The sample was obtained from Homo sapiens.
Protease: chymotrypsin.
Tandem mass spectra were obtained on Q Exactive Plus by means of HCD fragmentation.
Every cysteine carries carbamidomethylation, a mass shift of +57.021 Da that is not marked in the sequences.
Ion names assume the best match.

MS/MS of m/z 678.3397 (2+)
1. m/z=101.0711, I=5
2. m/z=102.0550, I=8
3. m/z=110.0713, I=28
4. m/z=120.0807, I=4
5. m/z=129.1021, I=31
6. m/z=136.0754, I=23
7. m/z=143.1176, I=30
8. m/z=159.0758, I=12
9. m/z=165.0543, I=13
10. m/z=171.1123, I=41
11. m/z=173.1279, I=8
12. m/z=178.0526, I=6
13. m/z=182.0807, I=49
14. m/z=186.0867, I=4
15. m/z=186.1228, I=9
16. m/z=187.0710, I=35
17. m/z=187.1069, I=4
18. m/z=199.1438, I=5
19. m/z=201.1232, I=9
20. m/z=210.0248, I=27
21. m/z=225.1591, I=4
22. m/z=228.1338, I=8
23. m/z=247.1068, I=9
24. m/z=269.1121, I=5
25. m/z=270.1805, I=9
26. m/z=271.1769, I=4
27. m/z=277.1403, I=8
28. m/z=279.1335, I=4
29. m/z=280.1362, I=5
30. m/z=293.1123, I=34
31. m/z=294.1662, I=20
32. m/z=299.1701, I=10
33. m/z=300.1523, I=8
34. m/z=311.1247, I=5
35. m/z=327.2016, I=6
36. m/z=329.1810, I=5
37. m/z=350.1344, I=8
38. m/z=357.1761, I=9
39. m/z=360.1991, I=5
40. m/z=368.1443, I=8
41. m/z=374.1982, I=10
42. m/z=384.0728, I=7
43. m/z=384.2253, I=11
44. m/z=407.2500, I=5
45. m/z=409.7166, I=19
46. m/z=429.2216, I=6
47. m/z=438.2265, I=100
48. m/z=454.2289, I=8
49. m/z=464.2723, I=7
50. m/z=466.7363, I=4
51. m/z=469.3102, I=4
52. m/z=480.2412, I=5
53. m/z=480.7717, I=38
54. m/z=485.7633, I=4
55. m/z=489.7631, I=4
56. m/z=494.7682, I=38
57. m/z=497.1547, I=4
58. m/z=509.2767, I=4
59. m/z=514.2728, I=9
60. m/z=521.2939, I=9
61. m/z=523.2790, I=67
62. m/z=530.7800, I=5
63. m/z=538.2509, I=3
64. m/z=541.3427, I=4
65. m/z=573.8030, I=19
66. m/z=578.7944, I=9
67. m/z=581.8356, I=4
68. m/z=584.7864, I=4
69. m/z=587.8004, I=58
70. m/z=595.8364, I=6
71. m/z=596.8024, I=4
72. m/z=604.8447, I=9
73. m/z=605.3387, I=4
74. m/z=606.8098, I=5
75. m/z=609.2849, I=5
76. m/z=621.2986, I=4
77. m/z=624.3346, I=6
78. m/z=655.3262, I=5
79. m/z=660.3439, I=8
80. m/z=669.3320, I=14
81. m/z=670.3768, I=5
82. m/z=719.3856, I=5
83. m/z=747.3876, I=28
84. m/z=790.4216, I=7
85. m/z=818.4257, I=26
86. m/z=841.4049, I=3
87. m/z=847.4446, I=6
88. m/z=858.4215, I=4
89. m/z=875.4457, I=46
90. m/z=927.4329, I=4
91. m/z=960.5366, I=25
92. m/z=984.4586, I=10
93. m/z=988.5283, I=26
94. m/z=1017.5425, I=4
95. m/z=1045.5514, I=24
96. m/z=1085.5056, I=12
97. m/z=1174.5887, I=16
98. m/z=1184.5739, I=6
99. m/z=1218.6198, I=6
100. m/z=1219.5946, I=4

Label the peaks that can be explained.
y1+ 182.08; y2+ 311.12; y3+ 368.14; y5+ 538.25; y6+ 609.28; b2+ 294.17; b3+ 407.25; b4+ 464.27; b5+ 521.29; b7+ 747.39; b7++ 374.20; b8+ 818.43; b8++ 409.72; b9+ 875.45; b9++ 438.23; b10+ 988.53; b10++ 494.77; b11+ 1045.55; b11++ 523.28; b12+ 1174.59; b12++ 587.80; y2-H2O+ 293.11; y3-H2O+ 350.13; b2-NH3+ 277.14; b9-NH3+ 858.42; b9-H2O++ 429.22; b10-H2O++ 485.76; b11-H2O++ 514.27; b12-H2O++ 578.79; a10+ 960.54; parent-H2O++ 669.33; internal GE-CO 159.08; internal GE 187.07; internal LGG 228.13; internal AGLG 299.17; internal LGE 300.15; internal GLGE 357.18; imm. E 102.06; imm. H 110.07; imm. Y 136.08

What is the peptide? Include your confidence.
HRLGGPEAGLGEY [secure]
Apparently also in the isolation window: AVVTGSTDGIGKSY, 2+, precursor 677.85. Ions: b2+ 171.11; y2+ 269.11; b3+ 270.18; y4+ 454.23; y6+ 624.33; y9+ 927.43; y10+ 984.46; y11+ 1085.51; y12+ 1184.57